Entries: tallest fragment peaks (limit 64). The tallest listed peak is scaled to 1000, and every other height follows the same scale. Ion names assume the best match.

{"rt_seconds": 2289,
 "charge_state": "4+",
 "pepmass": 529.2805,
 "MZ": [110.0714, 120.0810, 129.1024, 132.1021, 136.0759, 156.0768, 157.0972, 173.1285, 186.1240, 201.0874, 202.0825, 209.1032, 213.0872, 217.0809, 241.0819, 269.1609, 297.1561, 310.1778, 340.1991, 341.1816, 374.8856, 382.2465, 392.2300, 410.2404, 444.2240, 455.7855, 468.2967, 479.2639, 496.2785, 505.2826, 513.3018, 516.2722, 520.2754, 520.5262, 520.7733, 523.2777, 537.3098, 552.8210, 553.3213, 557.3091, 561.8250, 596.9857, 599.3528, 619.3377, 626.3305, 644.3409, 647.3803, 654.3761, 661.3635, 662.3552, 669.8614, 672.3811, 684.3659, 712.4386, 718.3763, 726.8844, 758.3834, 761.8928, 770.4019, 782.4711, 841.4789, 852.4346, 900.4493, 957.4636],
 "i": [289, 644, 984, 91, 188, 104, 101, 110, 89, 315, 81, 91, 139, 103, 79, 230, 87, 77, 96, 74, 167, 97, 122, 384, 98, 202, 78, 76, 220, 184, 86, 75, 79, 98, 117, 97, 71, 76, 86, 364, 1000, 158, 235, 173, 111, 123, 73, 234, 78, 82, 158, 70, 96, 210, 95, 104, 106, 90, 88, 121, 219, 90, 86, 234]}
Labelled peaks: {"132.1021": "y1 +L", "269.1609": "y2 +H", "340.1991": "y3 +A", "468.2967": "y4 +K", "654.3761": "y5 +W", "782.4711": "y6 +K", "455.7855": "y7(2+) +K", "513.3018": "y8(2+) +D", "561.8250": "y9(2+) +P", "374.8856": "y9(3+)", "619.3377": "y10(2+) +D", "669.8614": "y11(2+) +T", "726.8844": "y12(2+) +N", "770.4019": "y13(2+) +S", "662.3552": "b6", "552.8210": "y9-H2O(2+)", "718.3763": "y12-NH3(2+)", "761.8928": "y13-NH3(2+)", "297.1561": "b3-H2O", "410.2404": "b4-H2O", "557.3091": "b5-H2O", "644.3409": "b6-H2O", "758.3834": "b7-H2O", "186.1240": "GK internal", "202.0825": "SN internal", "209.1032": "AH internal", "213.0872": "DP internal", "217.0809": "TD internal", "341.1816": "PDK internal", "523.2777": "WKAH internal", "110.0714": "imm. H", "120.0810": "imm. F", "553.3213": "y9-H2O(2+)+i"}
Candidates:
1. EGKIFSNTDPDKKWKAHL 0.99
Monoisotopic mass: 2113.0956 Da
Mass error: -1.3 ppm
Matched intensity: 55%
Bonds covered: 13 of 17
Source protein: Endoribonuclease LACTB2 (LACTB2, Q53H82)
Organism: Homo sapiens
Residues the ladder does not order: E1-F5

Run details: The study's record names Escherichia coli and Homo sapiens. Sample conditions: strain: A549; material: cells. Was there a digestion step? No, the peptides were measured without protease treatment. The measurements used Orbitrap Exploris 480 as the mass spectrometer and HCD for fragmentation.